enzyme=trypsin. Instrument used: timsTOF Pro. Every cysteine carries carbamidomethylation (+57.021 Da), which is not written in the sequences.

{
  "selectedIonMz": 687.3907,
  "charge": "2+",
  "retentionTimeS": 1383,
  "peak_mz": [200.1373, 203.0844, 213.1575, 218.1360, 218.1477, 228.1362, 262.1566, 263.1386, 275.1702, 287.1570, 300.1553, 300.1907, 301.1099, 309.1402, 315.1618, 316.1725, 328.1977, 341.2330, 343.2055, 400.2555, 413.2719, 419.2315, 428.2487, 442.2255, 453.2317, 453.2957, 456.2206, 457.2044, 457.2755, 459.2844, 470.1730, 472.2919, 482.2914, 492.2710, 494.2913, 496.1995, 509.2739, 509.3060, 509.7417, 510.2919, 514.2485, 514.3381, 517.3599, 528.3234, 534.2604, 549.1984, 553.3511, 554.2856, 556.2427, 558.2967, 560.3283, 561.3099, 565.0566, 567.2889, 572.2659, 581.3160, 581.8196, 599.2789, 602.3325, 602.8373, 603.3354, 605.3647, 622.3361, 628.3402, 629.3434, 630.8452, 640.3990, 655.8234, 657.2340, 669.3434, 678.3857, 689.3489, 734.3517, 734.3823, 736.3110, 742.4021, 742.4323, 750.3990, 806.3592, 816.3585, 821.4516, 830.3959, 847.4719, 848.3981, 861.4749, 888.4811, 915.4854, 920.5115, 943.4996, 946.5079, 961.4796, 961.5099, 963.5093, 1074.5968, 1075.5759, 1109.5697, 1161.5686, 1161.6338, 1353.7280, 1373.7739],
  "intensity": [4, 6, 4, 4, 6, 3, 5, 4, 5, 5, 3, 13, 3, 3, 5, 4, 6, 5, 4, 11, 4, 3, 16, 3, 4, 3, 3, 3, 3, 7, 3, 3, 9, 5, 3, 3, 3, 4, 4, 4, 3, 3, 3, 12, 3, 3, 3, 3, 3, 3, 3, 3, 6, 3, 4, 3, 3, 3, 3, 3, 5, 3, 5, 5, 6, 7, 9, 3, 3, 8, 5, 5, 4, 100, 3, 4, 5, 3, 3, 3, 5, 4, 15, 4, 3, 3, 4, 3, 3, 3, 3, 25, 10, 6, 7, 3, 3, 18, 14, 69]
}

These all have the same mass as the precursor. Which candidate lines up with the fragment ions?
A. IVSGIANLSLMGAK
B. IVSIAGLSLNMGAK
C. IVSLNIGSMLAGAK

(C)
b and y ions matched to peaks: 8 for A, 10 for B and 15 for C.

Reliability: confident
Annotation: 218.1477 = y(2), 275.1702 = y(3), 459.2844 = y(5), 734.3823 = y(8), 847.4719 = y(9), 961.5099 = y(10), 1074.5968 = y(11), 1161.6338 = y(12), 581.3160 = y(12)^2+, 630.8452 = y(13)^2+, 213.1575 = b(2), 300.1907 = b(3), 413.2719 = b(4), 640.3990 = b(6), 915.4854 = b(9), 200.1373 = y(2)-18, 328.1977 = y(4)-18, 943.4996 = y(10)-18, 622.3361 = y(13)-17^2+, 509.3060 = b(5)-18, 510.2919 = b(5)-17, 678.3857 = prec-18^2+, 1373.7739 = prec, 315.1618 = SLN internal, 428.2487 = SLNI internal, 581.8196 = y(12)^2+ M+1